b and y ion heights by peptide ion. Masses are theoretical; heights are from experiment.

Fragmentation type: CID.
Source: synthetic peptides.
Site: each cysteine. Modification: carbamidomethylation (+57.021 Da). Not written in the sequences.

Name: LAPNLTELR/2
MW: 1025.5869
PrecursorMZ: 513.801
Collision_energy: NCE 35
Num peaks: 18
175.119 1 y_1
185.128 2 b_2
282.181 1 b_3
288.203 2 y_2
373.214 1 y_6^2
396.224 1 b_4
417.246 1 y_3
421.740 100 y_7^2
457.259 2 y_8^2
509.308 1 b_5
518.293 1 y_4
610.356 1 b_6
631.377 1 y_5
739.398 1 b_7
745.420 1 y_6
842.473 10 y_7
852.483 1 b_8
913.510 1 y_8

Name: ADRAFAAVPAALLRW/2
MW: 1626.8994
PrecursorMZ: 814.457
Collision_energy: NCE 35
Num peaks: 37
343.172 2 b_3
352.180 1 b_7^2
361.198 1 y_2
401.714 1 b_8^2
414.210 1 b_4
450.240 1 b_9^2
463.285 1 y_8^2
474.282 1 y_3
485.759 1 b_10^2
521.277 1 b_11^2
534.322 1 y_10^2
561.278 1 b_5
577.819 1 b_12^2
587.366 1 y_4
632.315 1 b_6
634.362 1 b_13^2
643.374 1 y_12^2
658.404 1 y_5
703.352 3 b_7
712.412 7 b_14^2
721.425 100 y_13^2
729.441 1 y_6
778.938 1 y_14^2
802.421 6 b_8
826.493 11 y_7
899.473 1 b_9
925.562 4 y_8
970.510 1 b_10
996.599 5 y_9
1041.548 3 b_11
1067.636 5 y_10
1154.632 3 b_12
1214.704 4 y_11
1267.716 2 b_13
1285.742 7 y_12
1423.817 1 b_14
1441.843 1 y_13

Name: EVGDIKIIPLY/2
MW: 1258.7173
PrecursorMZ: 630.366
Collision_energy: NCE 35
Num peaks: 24
182.081 4 y_1
229.118 2 b_2
286.140 1 b_3
295.165 5 y_2
378.219 1 b_7^2
392.218 100 y_3
401.167 1 b_4
430.286 1 y_7^2
434.761 1 b_8^2
483.287 10 b_9^2
505.302 5 y_4
514.251 4 b_5
539.829 18 b_10^2
618.386 1 y_5
642.346 1 b_6
746.481 10 y_6
755.430 4 b_7
859.565 6 y_7
868.514 91 b_8
965.567 4 b_9
974.592 1 y_8
1031.614 16 y_9
1078.651 18 b_10
1130.682 1 y_10

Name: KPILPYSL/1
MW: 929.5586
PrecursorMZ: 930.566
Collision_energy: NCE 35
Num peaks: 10
339.239 23 b_3
382.197 2 y_3
452.323 100 b_4
479.250 46 y_4
549.376 5 b_5
592.334 43 y_5
705.418 6 y_6
712.439 24 b_6
799.471 47 b_7
802.471 19 y_7

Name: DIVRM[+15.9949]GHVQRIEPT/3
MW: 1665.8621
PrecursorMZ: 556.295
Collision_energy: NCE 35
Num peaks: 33
217.118 26 y_2
229.118 4 b_2
308.177 1 y_5^2
316.165 1 b_5^2
328.187 2 b_3
346.161 1 y_3
372.206 1 y_6^2
413.205 33 b_7^2
421.740 4 y_7^2
459.245 2 y_4
462.740 17 b_8^2
484.288 57 b_4
490.270 5 y_8^2
526.769 3 b_9^2
592.298 1 y_10^2
604.819 13 b_10^2
615.346 6 y_5
631.323 1 b_5
661.362 9 b_11^2
670.349 10 y_11^2
688.345 22 b_6
719.883 18 y_12^2
725.883 100 b_12^2
743.405 29 y_6
774.409 2 b_13^2
776.425 1 y_13^2
825.404 9 b_7
842.473 23 y_7
924.472 1 b_8
979.532 1 y_8
1036.553 1 y_9
1052.531 1 b_9
1183.589 1 y_10

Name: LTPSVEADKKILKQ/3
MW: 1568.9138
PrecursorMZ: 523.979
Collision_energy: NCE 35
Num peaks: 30
147.076 1 y_1
215.139 11 b_2
251.173 1 y_4^2
275.171 1 y_2
315.221 1 y_5^2
379.268 7 y_6^2
388.255 1 y_3
399.224 1 b_4
436.782 1 y_7^2
471.251 1 b_9^2
472.300 1 y_8^2
498.292 1 b_5
501.340 1 y_4
536.822 1 y_9^2
586.356 1 y_10^2
591.840 1 b_11^2
627.335 1 b_6
629.434 1 y_5
629.872 1 y_11^2
648.382 1 b_12^2
678.398 100 y_12^2
698.372 1 b_7
712.430 1 b_13^2
728.922 3 y_13^2
757.529 1 y_6
813.399 1 b_8
941.494 1 b_9
943.594 1 y_8
1182.673 1 b_11
1295.757 1 b_12

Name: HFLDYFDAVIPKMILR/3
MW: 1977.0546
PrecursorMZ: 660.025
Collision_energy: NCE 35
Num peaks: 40
201.147 1 y_3^2
257.126 6 b_4^2
285.135 19 b_2
288.203 1 y_2
330.715 2 y_5^2
379.241 24 y_6^2
398.219 2 b_3
401.287 3 y_3
412.192 2 b_6^2
435.783 9 y_7^2
469.706 3 b_7^2
485.318 1 y_8^2
505.224 12 b_8^2
513.246 7 b_4
520.836 21 y_9^2
532.328 10 y_4
554.759 5 b_9^2
578.350 5 y_10^2
611.301 2 b_10^2
651.884 14 y_11^2
660.423 1 y_5
676.309 6 b_5
733.415 19 y_12^2
757.475 86 y_6
789.395 2 b_13^2
790.929 19 y_13^2
823.377 3 b_6
845.937 1 b_14^2
847.471 100 y_14^2
870.559 21 y_7
902.479 1 b_15^2
921.005 63 y_15^2
938.404 19 b_7
969.628 6 y_8
1009.441 23 b_8
1040.665 3 y_9
1108.510 26 b_9
1155.692 2 y_10
1221.594 10 b_10
1302.760 1 y_11

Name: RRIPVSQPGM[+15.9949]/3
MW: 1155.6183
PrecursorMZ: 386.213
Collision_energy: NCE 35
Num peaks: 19
157.108 1 b_2^2
166.053 12 y_1
213.650 1 b_3^2
223.075 1 y_2
262.177 1 b_4^2
320.127 20 y_3
355.227 1 b_6^2
419.256 68 b_7^2
426.294 1 b_3
448.186 1 y_4
467.783 2 b_8^2
496.293 100 b_9^2
500.766 1 y_9^2
535.218 1 y_5
622.415 1 b_5
709.447 1 b_6
731.339 1 y_7
837.505 1 b_7
934.558 1 b_8

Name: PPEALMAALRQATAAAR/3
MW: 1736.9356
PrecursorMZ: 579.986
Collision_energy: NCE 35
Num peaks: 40
175.119 1 y_1
195.113 1 b_2
245.143 1 y_5^2
246.156 1 y_2
317.193 1 y_3
324.155 2 b_3
344.690 1 y_7^2
388.230 1 y_4
395.193 2 b_4
422.741 1 y_8^2
479.283 3 y_9^2
489.278 3 y_5
508.277 3 b_5
514.802 8 y_10^2
525.792 3 b_10^2
550.320 14 y_11^2
560.315 4 y_6
589.821 1 b_11^2
615.840 25 y_12^2
625.340 1 b_12^2
639.317 1 b_6
672.382 12 y_13^2
675.864 1 b_13^2
688.374 4 y_7
707.901 48 y_14^2
710.354 1 b_7
711.382 2 b_14^2
746.901 3 b_15^2
772.422 40 y_15^2
781.391 2 b_8
782.419 3 b_16^2
820.949 100 y_16^2
844.475 1 y_8
894.475 1 b_9
957.559 1 y_9
1028.596 1 y_10
1050.576 1 b_10
1099.633 1 y_11
1178.635 1 b_11
1230.674 1 y_12

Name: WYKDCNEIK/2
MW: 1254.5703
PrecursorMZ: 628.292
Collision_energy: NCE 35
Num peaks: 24
252.145 1 y_4^2
260.197 42 y_2
297.140 1 b_4^2
332.160 1 y_5^2
350.150 16 b_2
377.155 1 b_5^2
389.239 3 y_3
389.674 3 y_6^2
434.176 1 b_6^2
453.721 65 y_7^2
478.245 8 b_3
498.698 7 b_7^2
503.282 5 y_4
535.253 22 y_8^2
555.240 7 b_8^2
593.272 29 b_4
663.313 41 y_5
753.302 4 b_5
778.340 90 y_6
867.345 3 b_6
906.435 100 y_7
996.388 47 b_7
1069.498 15 y_8
1109.472 28 b_8

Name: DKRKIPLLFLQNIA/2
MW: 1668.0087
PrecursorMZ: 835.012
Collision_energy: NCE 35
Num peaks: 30
244.129 1 b_2
317.182 1 y_3
400.230 2 b_3
426.277 1 b_7^2
445.241 2 y_4
528.325 6 b_4
556.353 8 b_9^2
558.325 6 y_5
612.895 4 b_10^2
635.400 2 y_11^2
641.409 21 b_5
676.924 24 b_11^2
705.393 5 y_6
713.451 6 y_12^2
733.946 46 b_12^2
738.462 6 b_6
777.498 89 y_13^2
790.488 100 b_13^2
818.477 13 y_7
851.546 5 b_7
931.561 1 y_8
964.630 19 b_8
1028.614 28 y_9
1111.699 16 b_9
1141.698 4 y_10
1224.783 12 b_10
1269.793 2 y_11
1352.841 4 b_11
1425.894 1 y_12
1466.884 1 b_12

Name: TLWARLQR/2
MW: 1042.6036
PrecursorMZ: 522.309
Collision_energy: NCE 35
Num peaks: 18
175.119 56 y_1
215.139 19 b_2
286.685 12 y_4^2
303.178 11 y_2
322.204 5 y_5^2
371.224 3 b_6^2
401.218 13 b_3
415.243 41 y_6^2
416.262 36 y_3
435.253 6 b_7^2
471.785 22 y_7^2
472.255 22 b_4
572.363 5 y_4
628.357 21 b_5
643.400 13 y_5
741.441 12 b_6
829.479 16 y_6
869.499 100 b_7

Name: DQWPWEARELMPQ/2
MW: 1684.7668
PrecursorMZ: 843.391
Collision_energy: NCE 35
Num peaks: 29
244.093 16 b_2
244.129 16 y_2
375.170 9 y_3
387.202 1 y_6^2
430.172 3 b_3
487.242 1 y_8^2
488.254 1 y_4
527.225 1 b_4
535.246 1 b_8^2
580.282 1 y_9^2
617.296 1 y_5
628.808 2 y_10^2
656.309 2 b_10^2
713.304 3 b_5
721.830 17 b_11^2
721.848 17 y_11^2
770.356 9 b_12^2
773.397 4 y_6
785.877 2 y_12^2
913.384 2 b_7
973.477 2 y_8
1069.485 2 b_8
1159.556 1 y_9
1198.528 1 b_9
1256.609 16 y_10
1311.612 18 b_10
1442.652 100 b_11
1442.688 100 y_11
1539.705 1 b_12